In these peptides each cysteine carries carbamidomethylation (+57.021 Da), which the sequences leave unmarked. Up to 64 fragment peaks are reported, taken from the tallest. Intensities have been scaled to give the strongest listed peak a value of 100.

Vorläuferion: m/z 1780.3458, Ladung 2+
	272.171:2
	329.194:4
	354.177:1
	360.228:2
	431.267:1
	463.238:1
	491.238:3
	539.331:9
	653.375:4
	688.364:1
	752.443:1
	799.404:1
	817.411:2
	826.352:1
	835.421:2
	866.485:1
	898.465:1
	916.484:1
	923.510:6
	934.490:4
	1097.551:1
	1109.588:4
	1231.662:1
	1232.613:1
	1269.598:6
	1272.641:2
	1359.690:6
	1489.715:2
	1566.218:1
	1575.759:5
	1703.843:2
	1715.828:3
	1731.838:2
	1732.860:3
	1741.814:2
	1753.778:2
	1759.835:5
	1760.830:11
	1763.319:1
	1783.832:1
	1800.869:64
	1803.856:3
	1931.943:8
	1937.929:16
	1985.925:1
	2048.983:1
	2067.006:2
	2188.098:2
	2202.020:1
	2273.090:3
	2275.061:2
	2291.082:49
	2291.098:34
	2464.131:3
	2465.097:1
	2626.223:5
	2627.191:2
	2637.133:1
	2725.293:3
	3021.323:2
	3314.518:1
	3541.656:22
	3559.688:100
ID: FVLASTSEVYGDPQQHPQSESYWGNVNPIGPR - 99%
PTMs: none
Chemical formula: C159H231N43O51
Calculated mass: 3558.6804 Da
Precursor mass error: -0.9 ppm
Explained intensity: 72%
Bonds covered: 19 of 31
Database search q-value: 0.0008
Protein match: dTDP-glucose 4,6-dehydratase (strE2, A0ABY3YWX4)
Residues: 120-151
Species: Streptomyces rimosus
Neutral mass: 3558.677 Da
Stretches of unproven order: F1-L3, S5-E8, G11-D12, P13-Q15, P17-Q18, S19-E20, P28-I29, P31-R32
What each peak is:
ion	m/z
prec	3559.69
y16	1800.87
y20	2291.10
y17	1937.93
b16 M+1	1760.83
y5	539.33
y9	923.51
y12	1359.69
b12	1269.60
b16	1759.84
y14	1575.76
y23	2626.22
y6	653.38
y3	329.19
y10	1109.59
b9	934.49
y20-H2O	2273.09
y24	2725.29
internal-PQQH	491.24
b8	835.42
y11	1272.64
b8-H2O	817.41
y2	272.17
a16	1731.84
b16-H2O	1741.81
b3	360.23
y8	866.49
b7-H2O	688.36
b4	431.27
y7	752.44
internal-PQQ	354.18
b10	1097.55
b9-H2O	916.48
y16-NH3	1783.83

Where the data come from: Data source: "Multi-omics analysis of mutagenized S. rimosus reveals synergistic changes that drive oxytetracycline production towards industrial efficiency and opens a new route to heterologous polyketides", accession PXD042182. The origin of the sample is Streptomyces rimosus subsp. rimosus. Sample conditions: material: cells. Digestion protease: trypsin. Mass spectrometer: Q Exactive HF. Where isotope peaks gave a fragment's charge, it was converted to its singly charged m/z.